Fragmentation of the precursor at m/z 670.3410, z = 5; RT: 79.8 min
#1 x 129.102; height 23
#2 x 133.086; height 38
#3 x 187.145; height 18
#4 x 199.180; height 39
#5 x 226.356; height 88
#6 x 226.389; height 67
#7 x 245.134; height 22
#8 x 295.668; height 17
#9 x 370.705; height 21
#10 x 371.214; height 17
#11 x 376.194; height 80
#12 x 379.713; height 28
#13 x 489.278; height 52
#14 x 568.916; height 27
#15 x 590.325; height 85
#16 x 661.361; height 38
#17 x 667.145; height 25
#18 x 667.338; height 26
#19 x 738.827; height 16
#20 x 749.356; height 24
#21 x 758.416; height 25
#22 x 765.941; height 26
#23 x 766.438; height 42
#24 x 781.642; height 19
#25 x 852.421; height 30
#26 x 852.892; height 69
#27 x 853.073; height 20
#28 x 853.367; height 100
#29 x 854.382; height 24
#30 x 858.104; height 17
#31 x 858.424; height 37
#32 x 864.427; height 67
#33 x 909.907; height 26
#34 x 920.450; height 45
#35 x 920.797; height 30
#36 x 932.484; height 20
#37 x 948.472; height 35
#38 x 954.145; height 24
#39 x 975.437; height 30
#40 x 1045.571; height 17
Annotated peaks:
376.194 y3 +NSR
489.278 y4 +L
590.325 y5 +T
295.668 y5(2+)
661.361 y6 +A
758.416 y7 +P
379.713 y7(2+)
932.484 y9 +SS
1045.571 y10 +L
765.941 y14(2+)
370.705 y7-18(2+)
920.450 b8-17
199.180 a2
766.438 y14(2+) M+1
Ranking:
* IITHPNFNGNTLDNDIMLIKLSSPATLNSR plus a potassium ion in place of a proton (+37.956 Da), site not determined, 40%
Measured neutral mass: 3346.669 Da

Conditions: The biological source of the sample is Homo sapiens. Experimental condition: strain: HUVEC; material: endothelial cell lysate; extract: EZH2 immunoprecipitate. The proteins underwent trypsin digestion. Instrument: Orbitrap Exploris 240 (fragmentation by HCD).